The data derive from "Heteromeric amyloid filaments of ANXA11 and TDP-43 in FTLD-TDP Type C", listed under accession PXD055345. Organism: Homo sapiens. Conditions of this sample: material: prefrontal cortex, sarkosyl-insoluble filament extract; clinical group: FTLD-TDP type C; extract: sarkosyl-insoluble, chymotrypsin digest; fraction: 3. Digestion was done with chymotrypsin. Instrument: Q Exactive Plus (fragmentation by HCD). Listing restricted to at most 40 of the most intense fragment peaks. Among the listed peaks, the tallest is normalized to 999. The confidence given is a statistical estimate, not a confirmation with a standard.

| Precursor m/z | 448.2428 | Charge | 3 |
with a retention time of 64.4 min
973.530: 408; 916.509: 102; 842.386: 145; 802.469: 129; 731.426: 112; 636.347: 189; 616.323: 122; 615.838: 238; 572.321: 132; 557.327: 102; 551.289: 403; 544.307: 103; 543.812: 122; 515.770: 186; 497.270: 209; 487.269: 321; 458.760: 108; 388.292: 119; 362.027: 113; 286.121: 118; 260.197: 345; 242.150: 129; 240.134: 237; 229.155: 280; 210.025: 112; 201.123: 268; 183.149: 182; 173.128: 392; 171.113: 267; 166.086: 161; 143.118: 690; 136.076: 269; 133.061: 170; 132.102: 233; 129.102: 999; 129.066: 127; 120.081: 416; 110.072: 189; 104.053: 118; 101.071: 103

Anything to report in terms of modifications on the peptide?
The answer is no.

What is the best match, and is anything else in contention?
AGLADMARPAEKL
ID confidence: firm

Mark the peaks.
551.289 y10^2, 260.197 y2, 132.102 y1, 636.347 y12^2, 515.770 y9^2, 242.150 b3, 129.066 b2, 104.053 imm M, 101.071 a2, 557.327 y5